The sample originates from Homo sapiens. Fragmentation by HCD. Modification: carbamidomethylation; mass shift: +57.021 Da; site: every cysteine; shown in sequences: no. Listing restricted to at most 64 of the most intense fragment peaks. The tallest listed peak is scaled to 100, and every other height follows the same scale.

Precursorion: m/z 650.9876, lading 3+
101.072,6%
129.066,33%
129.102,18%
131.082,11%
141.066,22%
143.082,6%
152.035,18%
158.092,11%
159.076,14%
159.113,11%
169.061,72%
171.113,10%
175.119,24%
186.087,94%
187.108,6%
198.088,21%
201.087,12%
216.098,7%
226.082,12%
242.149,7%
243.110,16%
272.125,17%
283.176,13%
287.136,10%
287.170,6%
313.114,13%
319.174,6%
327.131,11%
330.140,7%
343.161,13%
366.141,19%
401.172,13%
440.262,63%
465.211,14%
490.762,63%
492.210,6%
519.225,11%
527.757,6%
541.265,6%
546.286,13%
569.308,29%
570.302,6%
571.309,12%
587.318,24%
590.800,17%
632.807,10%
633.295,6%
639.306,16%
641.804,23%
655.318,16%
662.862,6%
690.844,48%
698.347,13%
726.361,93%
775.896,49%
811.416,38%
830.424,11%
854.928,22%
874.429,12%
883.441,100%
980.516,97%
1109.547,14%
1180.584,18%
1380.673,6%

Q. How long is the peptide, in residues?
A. The peptide has 20 residues.

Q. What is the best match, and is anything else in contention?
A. GQGSAVAAEAEPGKEEPPAR
Certainty: confident, 99%

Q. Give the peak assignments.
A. y18 2+ 883.441 | y9 980.516 | b2 186.087 | y14 2+ 726.361 | b2-NH3 169.061 | y4 440.262 | y9 2+ 490.762 | y15 2+ 775.896 | y13 2+ 690.844 | y16 2+ 811.416 | y5 569.308 | y1 175.119 | y17 2+ 854.928 | internal SA-H2O 141.066 | internal GSA-H2O 198.088 | y11 1180.584 | y11 2+ 590.800 | internal AAE 272.125 | b3 243.110 | y12 2+ 655.318 | y10 1109.547 | internal SA 159.076 | internal PGK 283.176 | y6 698.347 | y10-H2O 2+ 546.286 | internal AAEA 343.161 | b4-NH3 313.114 | b5 401.172 | internal AE 201.087 | b3-NH3 226.082 | y18-H2O 2+ 874.429 | a2 158.092 | internal SA-CO 131.082 | internal AV 171.113 | internal GSA 216.098 | b4 330.140 | internal AVA 242.149 | y13 1380.673 | immonium Q 101.072 | internal AA 143.082 | internal PGKEE 541.265

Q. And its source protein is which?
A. Egl nine homolog 1 (EGLN1, Q9GZT9), residues 133 to 152.

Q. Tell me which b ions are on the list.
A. b2, b3, b4 and b5.

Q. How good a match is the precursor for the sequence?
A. The computed m/z is 650.9887; the error is therefore -1.7 ppm.